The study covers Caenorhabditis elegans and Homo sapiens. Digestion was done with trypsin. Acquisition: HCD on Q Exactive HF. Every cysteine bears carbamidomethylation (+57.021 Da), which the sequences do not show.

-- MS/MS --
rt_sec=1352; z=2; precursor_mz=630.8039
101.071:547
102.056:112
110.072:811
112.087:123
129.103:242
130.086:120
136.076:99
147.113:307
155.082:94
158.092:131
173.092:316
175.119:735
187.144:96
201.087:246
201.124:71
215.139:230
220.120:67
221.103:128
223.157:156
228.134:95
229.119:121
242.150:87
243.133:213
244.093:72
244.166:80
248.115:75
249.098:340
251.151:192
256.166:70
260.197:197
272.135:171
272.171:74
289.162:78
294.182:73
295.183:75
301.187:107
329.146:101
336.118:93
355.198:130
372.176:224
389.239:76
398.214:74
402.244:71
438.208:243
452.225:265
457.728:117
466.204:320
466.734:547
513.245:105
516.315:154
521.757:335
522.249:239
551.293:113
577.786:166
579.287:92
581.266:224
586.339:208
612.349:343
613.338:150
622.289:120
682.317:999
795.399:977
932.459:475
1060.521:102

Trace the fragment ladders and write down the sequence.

From precursor m/z 630.8039 and charge 2+, the neutral mass comes to 1259.593 Da.

y fragments, read from the C-terminus, starting with one water and one proton (19.018):
y1 175.119: +156.101 = R
y2 289.162: +114.043 = N
y3 452.225: +163.063 = Y
y4 581.266: +129.041 = E
y5 682.317: +101.051 = T
y6 795.399: +113.082 = L/I
y7 932.459: +137.060 = H
y8 1060.521: +128.062 = Q
From the last y ion to the whole peptide (MH+): 200.08 = possibly A + E (order not shown)

b series, N-terminal residue first, counted from a proton (1.007):
b2 201.087: +200.080 = possibly A + E (order not shown)
b3 329.146: +128.059 = Q
b4 466.204: +137.058 = H
b5 579.287: +113.083 = L/I

Together the steps give <gap 200.080>QHLTEYNR, with each open stretch written as its mass. I and L are not distinguished.

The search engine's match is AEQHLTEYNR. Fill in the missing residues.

200.080 Da is AE, whose residues add up to 200.080.
Calculated mass 1259.589 Da; observed 1259.593 Da.

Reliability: confident
Assigned peaks: Q immonium (101.071); E immonium (102.056); H immonium (110.072); R-NH3 immonium (112.087); Y immonium (136.076); y1-NH3 (158.092); a2 (173.092); y1 (175.119); internal LT-CO (187.144); b2 (201.087); internal LT (215.139); internal HL-CO (223.157); internal HL (251.151); y2-NH3 (272.135); y2 (289.162); b3 (329.146); a4 (438.208); y3 (452.225); y7-H2O 2+ (457.728); b4 (466.204); y7 2+ (466.734); y8-H2O 2+ (521.757); y8-NH3 2+ (522.249); a5 (551.293); b5 (579.287); y4 (581.266); parent-NH3 2+ (622.289); y5 (682.317); y6 (795.399); y7 (932.459); y8 (1060.521)